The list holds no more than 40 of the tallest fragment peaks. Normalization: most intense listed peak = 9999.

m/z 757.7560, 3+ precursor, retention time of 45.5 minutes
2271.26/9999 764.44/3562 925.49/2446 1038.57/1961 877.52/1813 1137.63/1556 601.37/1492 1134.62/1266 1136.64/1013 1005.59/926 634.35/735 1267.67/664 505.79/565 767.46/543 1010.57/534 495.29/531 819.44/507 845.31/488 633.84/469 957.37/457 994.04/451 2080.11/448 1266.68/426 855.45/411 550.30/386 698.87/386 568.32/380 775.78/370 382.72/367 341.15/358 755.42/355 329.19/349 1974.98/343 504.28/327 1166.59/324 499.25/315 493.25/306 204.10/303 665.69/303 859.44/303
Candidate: LNNNRIEALVEQLYAINKR (confidence 90%)
Modified residues: none; Elemental formula: C99H167N31O30; Share of listed intensity explained: 66%; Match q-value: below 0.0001; Source protein: RNA polymerase sigma factor RpoD (rpoD, P52324); Organism: Caulobacter vibrioides
Annotation:
2271.26,parent
764.44,y6
1038.57,b9
877.52,y7
1137.63,b10
601.37,y5
1134.62,y9
1005.59,y8
1267.67,b11 isotope
1010.57,a9
633.84,b11++
2080.11,b18-NH3
1266.68,b11
382.72,y6++

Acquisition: The sample under study is from Caulobacter vibrioides NA1000. The study examines how Caulobacter vibrioides delivers copper to its aa3-type and cbb3-type cytochrome c oxidases, including the roles of the FixI ATPase, the PccA chaperone, CtaG and the outer membrane receptor TccA. Label-free proteomics compared whole-cell proteomes of wild type and Cu-trafficking or oxidase mutants, and of cells grown aerobically or microaerobically in PYE medium. Sample details: strain: NA1000; material: whole cells. Digested with trypsin. Acquired on timsTOF Pro.